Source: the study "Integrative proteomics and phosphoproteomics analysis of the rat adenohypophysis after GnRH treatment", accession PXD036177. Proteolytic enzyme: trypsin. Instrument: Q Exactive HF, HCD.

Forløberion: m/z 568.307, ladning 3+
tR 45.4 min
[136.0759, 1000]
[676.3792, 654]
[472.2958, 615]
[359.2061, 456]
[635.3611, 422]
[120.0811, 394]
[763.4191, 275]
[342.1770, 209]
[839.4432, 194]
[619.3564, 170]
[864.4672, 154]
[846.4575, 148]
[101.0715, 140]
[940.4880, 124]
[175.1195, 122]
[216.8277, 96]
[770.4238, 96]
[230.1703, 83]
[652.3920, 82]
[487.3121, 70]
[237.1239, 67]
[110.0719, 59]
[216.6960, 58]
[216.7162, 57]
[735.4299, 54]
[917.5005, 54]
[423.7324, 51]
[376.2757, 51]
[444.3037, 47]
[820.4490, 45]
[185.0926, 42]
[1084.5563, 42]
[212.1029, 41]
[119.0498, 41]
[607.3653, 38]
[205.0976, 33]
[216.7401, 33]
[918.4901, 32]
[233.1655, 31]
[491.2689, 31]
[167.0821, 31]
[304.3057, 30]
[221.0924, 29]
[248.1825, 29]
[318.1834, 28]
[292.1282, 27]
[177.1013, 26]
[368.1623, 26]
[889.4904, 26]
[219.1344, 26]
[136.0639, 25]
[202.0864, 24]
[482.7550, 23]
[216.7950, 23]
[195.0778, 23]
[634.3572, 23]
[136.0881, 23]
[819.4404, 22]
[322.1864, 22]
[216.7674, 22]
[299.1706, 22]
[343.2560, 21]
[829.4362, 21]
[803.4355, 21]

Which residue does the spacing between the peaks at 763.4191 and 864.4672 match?
A residue mass of 101.0477, that of threonine (T), matches the observed gap of 101.0481.

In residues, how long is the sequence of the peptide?
12 amino acid residues.

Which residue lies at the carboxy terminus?
Arginine (R).

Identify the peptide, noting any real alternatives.
[+229.1629]-EIYQTYGFLPSR
Est. probability: 98%
Could also be: none

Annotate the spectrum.
101.0715: immonium Q; 120.0811: immonium F; 136.0759: immonium Y; 167.0821: int. PS-H2O; 175.1195: y1; 177.1013: int. GF-CO; 185.0926: int. PS; 205.0976: int. GF; 221.0924: int. YG; 230.1703: tag ion; 292.1282: int. YQ; 318.1834: int. GFL; 342.1770: y3-NH3; 368.1623: int. YGF; 444.3037: a2; 472.2958: b2; 607.3653: a3; 619.3564: y5; 635.3611: b3; 676.3792: y6; 763.4191: b4; 839.4432: y7; 846.4575: b5-H2O; 864.4672: b5; 940.4880: y8; 1084.5563: b7

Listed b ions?
b2, b3, b4, b5 and b7.

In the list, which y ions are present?
y1, y5, y6, y7 and y8.